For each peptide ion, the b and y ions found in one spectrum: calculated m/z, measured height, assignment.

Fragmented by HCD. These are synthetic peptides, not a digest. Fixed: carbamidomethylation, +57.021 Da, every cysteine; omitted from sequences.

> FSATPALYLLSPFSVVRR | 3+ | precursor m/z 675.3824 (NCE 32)
1060.626 = 1 [y9]
947.542 = 2 [y8]
939.036 = 19 [y17++]
895.520 = 28 [y16++]
860.510 = 15 [y7]
860.001 = 15 [y15++]
809.477 = 100 [y14++]
760.951 = 9 [y13++]
725.432 = 10 [y12++]
668.890 = 11 [y11++]
587.359 = 5 [y10++]
530.817 = 2 [y9++]
474.275 = 2 [y8++]
407.193 = 4 [b4]
306.145 = 2 [b3]
235.108 = 8 [b2]
175.119 = 4 [y1]

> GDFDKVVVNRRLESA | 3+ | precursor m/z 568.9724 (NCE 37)
824.444 = 2 [y14++]
766.931 = 31 [y13++]
761.383 = 2 [b7]
731.416 = 7 [y6]
693.397 = 100 [y12++]
662.314 = 3 [b6]
635.883 = 100 [y11++]
575.315 = 3 [y5]
571.836 = 86 [y10++]
522.301 = 37 [y9++]
472.767 = 7 [y8++]
435.151 = 2 [b4]
423.233 = 1 [y7++]
320.124 = 4 [b3]
177.087 = 8 [y2]
173.056 = 16 [b2]

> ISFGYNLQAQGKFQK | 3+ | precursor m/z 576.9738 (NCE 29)
1381.722 = 3 [y12]
1161.637 = 9 [y10]
1047.595 = 9 [y9]
934.510 = 19 [y8]
923.462 = 1 [b8]
808.415 = 100 [y14++]
806.452 = 28 [y7]
795.404 = 2 [b7]
764.899 = 77 [y13++]
735.415 = 10 [y6]
691.365 = 57 [y12++]
682.320 = 4 [b6]
662.854 = 18 [y11++]
654.341 = 3 [b12++]
607.356 = 15 [y5]
581.322 = 15 [y10++]
568.277 = 2 [b5]
524.301 = 5 [y9++]
467.759 = 2 [y8++]
422.240 = 12 [y3]
405.213 = 2 [b4]
403.730 = 2 [y7++]
275.171 = 4 [y2]
201.123 = 31 [b2]
147.113 = 9 [y1]

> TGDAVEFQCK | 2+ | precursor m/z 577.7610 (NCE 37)
1053.467 = 6 [y9]
996.445 = 6 [y8]
881.419 = 12 [y7]
810.381 = 23 [y6]
711.313 = 44 [y5]
582.270 = 37 [y4]
444.209 = 3 [b5]
435.202 = 15 [y3]
345.140 = 27 [b4]
307.143 = 79 [y2]
274.103 = 100 [b3]
159.076 = 45 [b2]
147.113 = 11 [y1]

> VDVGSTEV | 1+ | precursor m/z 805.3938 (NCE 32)
688.315 = 27 [b7]
591.298 = 26 [y6]
559.272 = 13 [b6]
492.230 = 13 [y5]
458.225 = 23 [b5]
435.209 = 13 [y4]
371.193 = 53 [b4]
348.177 = 44 [y3]
314.171 = 30 [b3]
247.129 = 28 [y2]
215.103 = 100 [b2]
118.086 = 9 [y1]

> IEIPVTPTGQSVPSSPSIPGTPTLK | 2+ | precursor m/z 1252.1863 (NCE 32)
1850.986 = 8 [y19]
1652.885 = 2 [y17]
1467.805 = 5 [y15]
1380.773 = 4 [y14]
1281.705 = 49 [y13]
1222.668 = 3 [b12]
1184.652 = 2 [y12]
1097.620 = 4 [y11]
1074.581 = 6 [y22++]
1036.567 = 2 [b10]
1010.588 = 15 [y10]
976.520 = 3 [y20++]
925.997 = 5 [y19++]
908.509 = 1 [b9]
826.503 = 4 [y8]
713.419 = 100 [y7]
653.387 = 7 [b6]
616.366 = 2 [y6]
559.345 = 3 [y5]
458.297 = 28 [y4]
453.271 = 3 [b4]
356.218 = 6 [b3]
260.197 = 2 [y2]
243.134 = 24 [b2]

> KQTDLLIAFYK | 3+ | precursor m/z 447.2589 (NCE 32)
754.450 = 10 [y6]
699.404 = 47 [b6]
641.366 = 76 [y5]
586.320 = 92 [b5]
528.282 = 100 [y4]
473.235 = 41 [b4]
457.245 = 47 [y3]
358.208 = 7 [b3]
310.176 = 60 [y2]
257.161 = 9 [b2]
147.113 = 46 [y1]

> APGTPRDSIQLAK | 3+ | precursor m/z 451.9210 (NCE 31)
1136.606 = 2 [b11]
659.409 = 1 [y6]
641.859 = 41 [y12++]
593.333 = 100 [y11++]
568.807 = 2 [b11++]
564.822 = 10 [y10++]
514.298 = 16 [y9++]
512.265 = 2 [b10++]
459.293 = 2 [y4]
331.234 = 6 [y3]
218.150 = 14 [y2]
169.097 = 6 [b2]
147.113 = 17 [y1]

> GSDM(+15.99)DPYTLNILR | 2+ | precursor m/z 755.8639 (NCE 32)
1251.640 = 1 [y10]
1104.605 = 18 [y9]
989.578 = 100 [y8]
892.525 = 12 [y7]
782.266 = 2 [b7]
729.462 = 18 [y6]
628.414 = 11 [y5]
522.150 = 6 [b5]
515.330 = 12 [y4]
495.293 = 7 [y8++]
407.123 = 4 [b4]
401.287 = 4 [y3]
288.203 = 6 [y2]
260.088 = 8 [b3]
175.119 = 6 [y1]